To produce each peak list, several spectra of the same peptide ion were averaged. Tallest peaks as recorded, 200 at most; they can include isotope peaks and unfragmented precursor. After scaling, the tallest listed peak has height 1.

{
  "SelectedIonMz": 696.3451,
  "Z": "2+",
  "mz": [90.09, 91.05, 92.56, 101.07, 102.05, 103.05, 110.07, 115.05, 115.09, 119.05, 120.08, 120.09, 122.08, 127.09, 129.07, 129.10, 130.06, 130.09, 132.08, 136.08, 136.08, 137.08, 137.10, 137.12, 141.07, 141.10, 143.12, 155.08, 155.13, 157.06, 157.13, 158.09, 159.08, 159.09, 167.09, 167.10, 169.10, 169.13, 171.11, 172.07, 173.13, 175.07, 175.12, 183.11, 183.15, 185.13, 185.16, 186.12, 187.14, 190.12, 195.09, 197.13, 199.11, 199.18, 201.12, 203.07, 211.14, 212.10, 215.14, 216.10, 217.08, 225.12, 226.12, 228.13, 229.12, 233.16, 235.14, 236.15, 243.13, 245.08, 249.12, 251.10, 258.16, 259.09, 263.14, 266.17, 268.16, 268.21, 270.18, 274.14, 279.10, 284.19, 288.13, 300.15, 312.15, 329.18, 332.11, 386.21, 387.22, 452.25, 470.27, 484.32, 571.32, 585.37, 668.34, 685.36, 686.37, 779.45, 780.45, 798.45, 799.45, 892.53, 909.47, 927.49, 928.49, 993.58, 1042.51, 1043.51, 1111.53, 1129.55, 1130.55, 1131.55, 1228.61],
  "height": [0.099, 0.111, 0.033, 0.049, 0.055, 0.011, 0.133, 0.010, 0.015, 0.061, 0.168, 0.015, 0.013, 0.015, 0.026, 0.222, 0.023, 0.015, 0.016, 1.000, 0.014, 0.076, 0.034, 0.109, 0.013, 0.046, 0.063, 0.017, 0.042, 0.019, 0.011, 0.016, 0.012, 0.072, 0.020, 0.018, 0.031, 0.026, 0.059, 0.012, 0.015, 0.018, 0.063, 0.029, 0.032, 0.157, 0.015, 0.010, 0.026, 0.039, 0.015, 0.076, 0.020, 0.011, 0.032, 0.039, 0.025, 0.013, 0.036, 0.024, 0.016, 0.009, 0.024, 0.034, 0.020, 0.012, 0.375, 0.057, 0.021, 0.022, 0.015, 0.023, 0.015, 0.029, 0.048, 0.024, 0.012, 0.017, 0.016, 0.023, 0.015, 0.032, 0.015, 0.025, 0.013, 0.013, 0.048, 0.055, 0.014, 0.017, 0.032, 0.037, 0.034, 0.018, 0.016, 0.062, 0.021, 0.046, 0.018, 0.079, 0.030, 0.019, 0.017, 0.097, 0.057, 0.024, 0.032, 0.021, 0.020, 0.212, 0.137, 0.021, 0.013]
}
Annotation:
y1 +R[Label:13C(6)15N(4)] 185.13
y2 +V 284.19
y3 +W 470.27
y4 +T 571.32
y5 +N 685.36
y6 +L 798.45
y7 +E 927.49
y8 +D 1042.51
y9 +S 1129.55
y10 +V 1228.61
b2 +YV 263.14
y5-NH3 668.34
y7-H2O 909.47
y9-H2O 1111.53
a2 235.14
int. SD-CO 175.07
int. SD 203.07
int. EL-CO 215.14
int. NT 216.10
int. DE-CO 217.08
int. EL-H2O 225.12
int. LN 228.13
int. EL 243.13
int. DE 245.08
int. TW 288.13
int. LNT 329.18
int. SDE 332.11
imm. E 102.05
imm. Y 136.08
imm. W 159.09
imm. Y M+1 137.08
a2 M+1 236.15
y5 M+1 686.37
y6 M+1 799.45
y7 M+1 928.49
y8 M+1 1043.51
y9 M+1 1130.55
y9 M+2 1131.55
Proposed sequence: YVSDELNTWVR[Label:13C(6)15N(4)] (0.99)
PTMs: a heavy SILAC label on R11 | Explained intensity: 55% | Backbone bonds with an ion: 10 of 10 | Protein's organism: Escherichia coli | Residues whose order the peaks leave open: none

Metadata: The sample material stems from Escherichia coli. Fragment ions were generated by HCD.